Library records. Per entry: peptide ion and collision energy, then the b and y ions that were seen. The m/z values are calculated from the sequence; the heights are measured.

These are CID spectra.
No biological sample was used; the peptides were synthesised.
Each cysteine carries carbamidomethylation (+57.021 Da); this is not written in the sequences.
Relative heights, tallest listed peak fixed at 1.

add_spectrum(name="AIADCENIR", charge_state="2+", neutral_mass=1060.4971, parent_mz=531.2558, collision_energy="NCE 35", mz=np.array([175.119, 185.128, 256.166, 266.148, 288.203, 346.163, 371.193, 402.246, 403.677, 439.195, 495.737, 660.266, 691.319, 774.309, 806.346, 877.383, 887.393]), abundance=np.array([0.05, 0.21, 0.09, 0.01, 0.05, 0.03, 0.07, 0.08, 0.02, 0.52, 0.06, 0.02, 0.17, 0.03, 0.34, 1.00, 0.06]), label=["y1", "b2", "b3", "y4++", "y2", "y5++", "b4", "y3", "y6++", "y7++", "y8++", "b6", "y5", "b7", "y6", "y7", "b8"])

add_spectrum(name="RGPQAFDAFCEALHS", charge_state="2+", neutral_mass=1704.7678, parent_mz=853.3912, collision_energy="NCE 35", mz=np.array([243.109, 311.183, 356.193, 386.690, 422.209, 427.230, 432.189, 439.241, 495.743, 510.278, 525.221, 556.273, 575.759, 640.280, 657.347, 675.798, 698.304, 716.303, 732.340, 746.830, 772.374, 775.341, 800.870, 863.372, 934.409, 990.479, 1049.436, 1150.510, 1196.504, 1267.541, 1279.552, 1350.590, 1463.674, 1492.653, 1549.674]), abundance=np.array([0.03, 0.01, 0.03, 0.01, 0.01, 0.03, 0.01, 0.02, 0.03, 0.02, 0.01, 0.02, 0.05, 0.08, 0.05, 0.21, 0.04, 0.06, 0.04, 0.04, 0.39, 0.02, 1.00, 0.02, 0.21, 0.14, 0.03, 0.06, 0.02, 0.01, 0.12, 0.21, 0.85, 0.01, 0.01]), label=["y2", "b3", "y3", "b7++", "b8++", "y4", "y7++", "b4", "b9++", "b5", "y9++", "y5", "b10++", "b11++", "b6", "b12++", "y12++", "y6", "b13++", "y13++", "b7", "y14++", "b14++", "y7", "y8", "b9", "y9", "b10", "y10", "y11", "b11", "b12", "b13", "y13", "y14"])

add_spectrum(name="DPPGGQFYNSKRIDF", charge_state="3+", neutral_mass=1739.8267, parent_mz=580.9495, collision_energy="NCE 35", mz=np.array([166.086, 213.087, 281.113, 310.140, 339.700, 367.161, 383.216, 394.197, 424.183, 521.769, 550.298, 552.241, 595.304, 596.275, 659.333, 674.326, 678.393, 687.844, 699.310, 716.354, 730.868, 764.881, 765.425, 788.381, 813.407, 862.373, 879.468, 976.416, 1042.532, 1063.448, 1189.600, 1191.543]), abundance=np.array([0.01, 0.04, 0.01, 0.02, 0.01, 0.01, 0.01, 0.01, 0.01, 0.01, 0.01, 0.01, 0.01, 0.01, 0.01, 0.01, 0.01, 0.02, 0.01, 0.09, 0.01, 0.50, 1.00, 0.01, 0.01, 0.01, 0.01, 0.01, 0.01, 0.01, 0.01, 0.01]), label=["y1", "b2", "y2", "b3", "y5++", "b4", "y6++", "y3", "b5", "y8++", "y4", "b6", "y9++", "b11++", "y10++", "b12++", "y5", "y11++", "b7", "y12++", "b13++", "y13++", "y6", "b14++", "y14++", "b8", "y7", "b9", "y8", "b10", "y9", "b11"])

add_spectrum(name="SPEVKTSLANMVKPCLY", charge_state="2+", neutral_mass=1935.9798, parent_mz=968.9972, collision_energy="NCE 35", mz=np.array([295.165, 314.135, 413.203, 455.196, 457.253, 514.275, 541.298, 548.270, 552.249, 604.812, 629.329, 642.346, 648.328, 680.344, 693.376, 698.852, 729.378, 762.899, 779.412, 812.433, 821.918, 842.462, 876.955, 878.460, 910.453, 913.499, 925.481, 1024.495, 1027.542, 1095.533, 1158.582, 1208.617, 1257.651, 1295.649, 1385.746, 1396.696, 1482.798, 1524.791, 1623.860, 1752.902]), abundance=np.array([0.01, 0.06, 0.10, 0.04, 0.01, 0.01, 0.06, 0.01, 0.71, 0.01, 0.01, 0.10, 0.01, 0.61, 0.03, 0.02, 0.11, 0.14, 0.15, 0.35, 0.07, 0.23, 0.22, 0.60, 0.21, 0.25, 0.09, 0.25, 0.11, 0.34, 0.18, 0.12, 0.72, 0.20, 1.00, 0.30, 0.01, 0.10, 0.03, 0.01]), label=["y2", "b3", "b4", "y3", "b9++", "b10++", "b5", "y9++", "y4", "y10++", "b12++", "b6", "y11++", "y5", "b13++", "y12++", "b7", "y13++", "y6", "y14++", "b15++", "b8", "y15++", "b16++", "y7", "b9", "y16++", "y8", "b10", "y9", "b11", "y10", "b12", "y11", "b13", "y12", "b14", "y13", "y14", "y15"])

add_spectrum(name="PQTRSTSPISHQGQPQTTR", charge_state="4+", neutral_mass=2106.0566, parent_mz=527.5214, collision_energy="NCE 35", mz=np.array([175.119, 189.111, 226.119, 242.137, 253.140, 276.167, 285.653, 301.666, 327.166, 336.177, 365.696, 377.214, 379.693, 380.523, 394.206, 398.207, 418.218, 428.220, 440.893, 450.569, 458.236, 459.901, 479.580, 483.267, 484.762, 502.587, 505.273, 513.262, 534.938, 570.281, 570.299, 594.306, 596.807, 602.326, 611.306, 626.823, 627.989, 644.989, 660.836, 670.675, 675.350, 689.347, 718.866, 730.384, 753.376, 758.379, 769.390, 787.406, 801.903, 812.906, 855.432, 865.932, 915.464, 916.456, 968.516, 1052.523, 1055.548]), abundance=np.array([0.02, 0.01, 0.03, 0.01, 0.01, 0.01, 0.01, 0.07, 0.01, 0.01, 0.01, 0.05, 0.03, 0.01, 0.01, 0.03, 0.01, 0.03, 0.15, 0.08, 0.04, 1.00, 0.03, 0.05, 0.07, 0.35, 0.18, 0.16, 0.02, 0.04, 0.04, 0.03, 0.10, 0.25, 0.05, 0.04, 0.19, 0.02, 0.07, 0.19, 0.13, 0.27, 0.04, 0.02, 0.15, 0.04, 0.01, 0.08, 0.01, 0.01, 0.01, 0.01, 0.01, 0.01, 0.01, 0.01, 0.01]), label=["y1", "y3++", "b2", "b4++", "y4++", "y2", "b5++", "y5++", "b3", "b6++", "y6++", "y3", "b7++", "y10+++", "y7++", "b11+++", "y11+++", "b8++", "b12+++", "y12+++", "y8++", "b13+++", "y13+++", "b4", "b9++", "b14+++", "y4", "y14+++", "b15+++", "y10++", "b5", "y16+++", "b11++", "y5", "b17+++", "y11++", "y17+++", "b18+++", "b12++", "y18+++", "y12++", "b13++", "y13++", "y6", "b14++", "b7", "y14++", "y7", "b15++", "y15++", "b8", "b16++", "y8", "b17++", "b9", "y9", "b10"])